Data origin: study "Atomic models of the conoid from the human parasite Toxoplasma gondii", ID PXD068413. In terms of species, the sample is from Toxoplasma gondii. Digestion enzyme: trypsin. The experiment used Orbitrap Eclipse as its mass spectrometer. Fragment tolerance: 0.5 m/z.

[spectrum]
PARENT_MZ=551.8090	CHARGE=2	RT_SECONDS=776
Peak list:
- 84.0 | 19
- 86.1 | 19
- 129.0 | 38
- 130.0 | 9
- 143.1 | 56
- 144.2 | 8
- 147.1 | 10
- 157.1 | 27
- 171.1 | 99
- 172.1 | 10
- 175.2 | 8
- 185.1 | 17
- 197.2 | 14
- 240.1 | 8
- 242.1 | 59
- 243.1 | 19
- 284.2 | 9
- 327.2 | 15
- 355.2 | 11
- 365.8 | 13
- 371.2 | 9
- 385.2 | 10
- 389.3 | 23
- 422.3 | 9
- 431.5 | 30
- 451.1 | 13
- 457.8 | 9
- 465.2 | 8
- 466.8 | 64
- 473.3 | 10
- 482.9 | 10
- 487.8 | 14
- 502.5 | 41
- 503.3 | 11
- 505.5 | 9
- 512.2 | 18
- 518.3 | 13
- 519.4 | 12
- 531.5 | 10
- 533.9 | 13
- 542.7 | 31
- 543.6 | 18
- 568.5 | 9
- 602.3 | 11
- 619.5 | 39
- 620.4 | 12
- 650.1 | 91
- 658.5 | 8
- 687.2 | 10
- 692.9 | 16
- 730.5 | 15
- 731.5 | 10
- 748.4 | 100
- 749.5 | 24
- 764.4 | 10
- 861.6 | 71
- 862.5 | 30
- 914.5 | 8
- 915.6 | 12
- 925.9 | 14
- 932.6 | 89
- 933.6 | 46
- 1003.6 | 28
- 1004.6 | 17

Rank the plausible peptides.
VAALETENKK 0.99

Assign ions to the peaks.
y1 at 147.1; y3 at 389.3; y4 at 518.3; y5 at 619.5; y6 at 748.4; y7 at 861.6; y7(2+) at 431.5; y8 at 932.6; y8(2+) at 466.8; y9 at 1003.6; y9(2+) at 502.5; b2 at 171.1; b3 at 242.1; b4 at 355.2; y8-18 at 914.5; a2 at 143.1; a4 at 327.2; p-18(2+) at 542.7; immonium L/I at 86.1; y5 iso1 at 620.4; y6 iso1 at 749.5; y7 iso1 at 862.5; y8 iso1 at 933.6; y9 iso1 at 1004.6